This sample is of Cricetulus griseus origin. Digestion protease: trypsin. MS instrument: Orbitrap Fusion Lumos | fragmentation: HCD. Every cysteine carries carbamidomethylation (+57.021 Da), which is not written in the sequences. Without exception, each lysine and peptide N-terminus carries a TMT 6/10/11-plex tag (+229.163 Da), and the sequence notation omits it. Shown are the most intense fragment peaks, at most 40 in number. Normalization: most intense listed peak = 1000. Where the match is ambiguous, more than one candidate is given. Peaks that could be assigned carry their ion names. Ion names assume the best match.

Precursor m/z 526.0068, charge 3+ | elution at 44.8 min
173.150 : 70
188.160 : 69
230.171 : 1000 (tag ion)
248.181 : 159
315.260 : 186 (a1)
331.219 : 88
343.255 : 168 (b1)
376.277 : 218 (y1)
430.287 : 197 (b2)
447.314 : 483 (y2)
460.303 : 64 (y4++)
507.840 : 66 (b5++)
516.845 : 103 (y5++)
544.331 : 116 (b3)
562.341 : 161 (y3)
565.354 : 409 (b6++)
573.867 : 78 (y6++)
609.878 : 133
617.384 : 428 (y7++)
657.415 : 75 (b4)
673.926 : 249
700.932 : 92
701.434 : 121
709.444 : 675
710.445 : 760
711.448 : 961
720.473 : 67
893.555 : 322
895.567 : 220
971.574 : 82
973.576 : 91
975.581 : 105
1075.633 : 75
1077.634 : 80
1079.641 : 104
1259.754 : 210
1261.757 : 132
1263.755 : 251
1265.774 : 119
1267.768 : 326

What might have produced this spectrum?
ISNLKDAK [high]

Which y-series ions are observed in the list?
y1, y2, y3, y4, y5, y6 and y7.

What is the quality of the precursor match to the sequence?
Referenced to the computed m/z of 526.0061, the error is +1.4 ppm.